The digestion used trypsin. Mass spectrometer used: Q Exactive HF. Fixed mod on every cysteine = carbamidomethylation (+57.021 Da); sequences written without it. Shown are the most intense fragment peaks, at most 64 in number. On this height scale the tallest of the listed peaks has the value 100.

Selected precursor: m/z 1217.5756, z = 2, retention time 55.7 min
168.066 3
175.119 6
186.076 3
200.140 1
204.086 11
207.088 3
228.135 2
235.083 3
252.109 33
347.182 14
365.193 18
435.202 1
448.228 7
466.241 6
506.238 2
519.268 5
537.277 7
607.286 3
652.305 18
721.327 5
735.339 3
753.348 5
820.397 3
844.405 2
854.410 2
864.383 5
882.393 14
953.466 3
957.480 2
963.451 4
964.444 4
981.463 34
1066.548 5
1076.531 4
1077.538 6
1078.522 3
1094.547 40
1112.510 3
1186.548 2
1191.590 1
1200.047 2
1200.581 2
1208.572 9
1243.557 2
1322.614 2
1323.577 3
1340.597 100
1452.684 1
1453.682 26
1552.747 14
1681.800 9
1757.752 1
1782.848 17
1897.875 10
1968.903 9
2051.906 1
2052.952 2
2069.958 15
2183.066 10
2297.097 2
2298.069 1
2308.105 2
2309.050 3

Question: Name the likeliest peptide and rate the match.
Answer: HNITADVEVIPM(+15.99)DYVNTAMER
How sure: very strong, 99%

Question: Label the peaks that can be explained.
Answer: 252.109 [b2]; 365.193 [b3]; 652.305 [b6]; 1782.848 [y15]; 2069.958 [y18]; 347.182 [b3-H2O]; 1897.875 [y16]; 1208.572 [precursor-H2O++]; 1968.903 [y17]; 537.277 [b5]; 448.228 [b4-H2O]; 466.241 [b4]; 175.119 [y1]; 721.327 [y6]; 519.268 [b5-H2O]; 235.083 [b2-NH3]; 607.286 [y5]; 820.397 [y7]; 506.238 [y4]; 2297.097 [y20]; 435.202 [y3]